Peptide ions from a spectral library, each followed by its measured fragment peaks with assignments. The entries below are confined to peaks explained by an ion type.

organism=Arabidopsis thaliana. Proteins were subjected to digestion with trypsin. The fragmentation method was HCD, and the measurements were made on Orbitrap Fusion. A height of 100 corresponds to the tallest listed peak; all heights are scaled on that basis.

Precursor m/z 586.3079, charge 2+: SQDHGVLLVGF
86.10 29 immonium L/I
110.07 6 immonium H
120.08 57 immonium F
129.10 8 int. GV-CO
157.10 8 int. GV
166.09 96 y1
185.16 9 int. VL-CO
199.18 3 int. LL-CO
213.16 7 int. VL
216.10 3 b2
223.11 100 y2
227.17 4 int. LL
270.18 5 int. GVL
322.18 9 y3
468.18 9 b4
525.20 15 b5
596.28 13 a6
624.27 34 b6
737.36 57 b7
822.45 10 a8
850.44 42 b8
949.51 9 b9
How sure: 99%

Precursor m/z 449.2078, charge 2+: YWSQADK
84.04 3 immonium Q-NH3
84.08 8 immonium K-NH3
101.07 5 immonium Q
129.10 11 y1-H2O
130.09 6 y1-NH3
136.08 100 immonium Y
147.11 12 y1
159.08 2 int. AD-CO
159.09 18 immonium W
187.07 2 int. AD
216.10 18 int. SQ
244.13 2 y2-H2O
245.11 1 y2-NH3
262.14 14 y2
287.14 5 int. SQA
315.13 2 int. QAD
322.15 26 a2
333.18 22 y3
350.15 6 b2
359.16 3 y6-NH3²⁺
402.16 5 int. SQAD
443.22 3 y4-H2O
444.21 7 y4-NH3
461.23 5 y4
530.25 2 y5-H2O
548.27 61 y5
716.34 2 y6-H2O
734.34 22 y6
How sure: 99%